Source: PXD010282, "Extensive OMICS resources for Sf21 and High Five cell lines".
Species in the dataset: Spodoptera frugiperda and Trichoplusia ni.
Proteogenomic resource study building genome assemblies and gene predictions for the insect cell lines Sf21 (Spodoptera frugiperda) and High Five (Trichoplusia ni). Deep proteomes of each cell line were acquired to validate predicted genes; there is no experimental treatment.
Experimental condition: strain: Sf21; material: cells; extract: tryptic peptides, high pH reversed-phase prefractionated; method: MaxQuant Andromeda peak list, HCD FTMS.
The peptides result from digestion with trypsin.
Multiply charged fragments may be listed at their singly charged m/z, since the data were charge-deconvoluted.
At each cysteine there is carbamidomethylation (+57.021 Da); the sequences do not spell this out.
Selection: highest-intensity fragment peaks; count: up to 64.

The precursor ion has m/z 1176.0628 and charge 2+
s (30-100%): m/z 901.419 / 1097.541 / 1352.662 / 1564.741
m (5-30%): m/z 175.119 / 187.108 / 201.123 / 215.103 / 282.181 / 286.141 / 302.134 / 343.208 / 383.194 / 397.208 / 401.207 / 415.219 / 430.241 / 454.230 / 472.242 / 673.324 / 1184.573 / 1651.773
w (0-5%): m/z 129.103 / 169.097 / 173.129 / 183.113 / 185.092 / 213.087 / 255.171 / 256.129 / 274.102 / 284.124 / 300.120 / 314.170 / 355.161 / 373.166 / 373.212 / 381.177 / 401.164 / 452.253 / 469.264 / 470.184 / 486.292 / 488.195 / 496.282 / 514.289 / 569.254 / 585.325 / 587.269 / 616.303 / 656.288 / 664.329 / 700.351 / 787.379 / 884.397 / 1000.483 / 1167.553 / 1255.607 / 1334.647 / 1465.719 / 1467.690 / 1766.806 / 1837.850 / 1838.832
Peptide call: ISVDVADSPDPASPVPMGGESPAR (prob. 99%)
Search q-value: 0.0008
Observed mass: 2350.111 Da
Fragment annotation: [(1352.66, "y14"), (901.42, "y9"), (1097.54, "y11"), (1564.74, "y16"), (1184.57, "y12"), (415.22, "b4"), (430.24, "y4"), (302.13, "int SVD"), (1651.77, "y17"), (673.32, "y7"), (201.12, "b2"), (215.10, "int VD"), (187.11, "int SV"), (343.21, "y3"), (175.12, "y1"), (397.21, "b4-H2O"), (286.14, "int DVA"), (282.18, "b3-H2O"), (213.09, "int PD"), (256.13, "int PAS"), (1766.81, "y18"), (884.40, "y9-NH3"), (1334.65, "y14-H2O"), (1255.61, "y13"), (514.29, "b5"), (1000.48, "y10"), (616.30, "y6"), (1837.85, "y19"), (314.17, "int VDV"), (486.29, "a5"), (496.28, "b5-H2O"), (452.25, "int PASPV"), (173.13, "a2"), (1467.69, "y15"), (169.10, "int PA"), (274.10, "int ADS"), (381.18, "int PDPA"), (284.12, "int DPA"), (401.16, "int DVAD"), (300.12, "int DSP"), (183.11, "b2-H2O"), (787.38, "b8"), (1167.55, "b12"), (700.35, "b7"), (585.33, "b6"), (185.09, "int SP")]